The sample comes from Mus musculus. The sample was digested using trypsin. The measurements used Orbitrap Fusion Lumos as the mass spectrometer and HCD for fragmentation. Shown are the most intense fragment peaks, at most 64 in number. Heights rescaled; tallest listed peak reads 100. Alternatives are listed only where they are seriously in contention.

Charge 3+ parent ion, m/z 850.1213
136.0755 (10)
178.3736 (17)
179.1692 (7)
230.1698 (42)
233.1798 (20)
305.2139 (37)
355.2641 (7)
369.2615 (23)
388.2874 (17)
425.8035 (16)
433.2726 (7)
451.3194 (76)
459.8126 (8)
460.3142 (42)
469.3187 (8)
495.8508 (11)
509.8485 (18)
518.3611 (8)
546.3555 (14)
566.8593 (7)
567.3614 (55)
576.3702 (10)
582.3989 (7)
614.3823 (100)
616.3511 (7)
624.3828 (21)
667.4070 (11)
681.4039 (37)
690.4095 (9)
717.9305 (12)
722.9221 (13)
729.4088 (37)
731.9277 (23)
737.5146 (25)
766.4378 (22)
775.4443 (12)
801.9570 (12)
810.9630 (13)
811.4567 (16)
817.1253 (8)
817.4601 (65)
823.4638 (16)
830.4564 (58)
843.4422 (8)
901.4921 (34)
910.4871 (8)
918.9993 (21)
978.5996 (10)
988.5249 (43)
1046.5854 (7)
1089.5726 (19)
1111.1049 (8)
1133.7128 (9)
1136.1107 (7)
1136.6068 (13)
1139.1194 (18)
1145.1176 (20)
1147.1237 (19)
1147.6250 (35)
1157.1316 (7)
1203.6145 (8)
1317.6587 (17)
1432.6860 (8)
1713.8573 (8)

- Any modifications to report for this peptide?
  Yes, record a TMTpro tag on the N-terminus, a TMTpro tag on K1, phosphorylation on S3 and a TMTpro tag on K14.

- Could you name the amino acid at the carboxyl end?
  Lysine [K].

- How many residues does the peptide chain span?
  14 residues long.

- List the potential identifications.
  1. [TMTpro]-K[TMTpro]LS[Phospho]VDNNTSATDYK[TMTpro] (prob. 0.99)

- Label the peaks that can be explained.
  451.32 y1
614.38 y2
729.41 y3
830.46 y4
901.49 y5
988.52 y6
1089.57 y7
1203.61 y8
1317.66 y9
1432.69 y10
737.51 b1
369.26 b1^2
425.80 b2^2
616.35 b5^2
1713.86 y13-98
460.31 b3-98^2
509.85 b4-98^2
1133.71 b5-98
567.36 b5-98^2
624.38 b6-98^2
681.40 b7-98^2
731.93 b8-98^2
775.44 b9-98^2
810.96 b10-98^2
919.00 b12-98^2
817.46 precursor-98^3
136.08 imm Y
305.21 intact tag

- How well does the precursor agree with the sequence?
  The theoretical m/z is 850.1207, which gives an error of +0.7 ppm.

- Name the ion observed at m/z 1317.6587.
  The peak at m/z 1317.6587 belongs to y9, i.e. the last 9 residues (NNTSATDYK), charge 1+.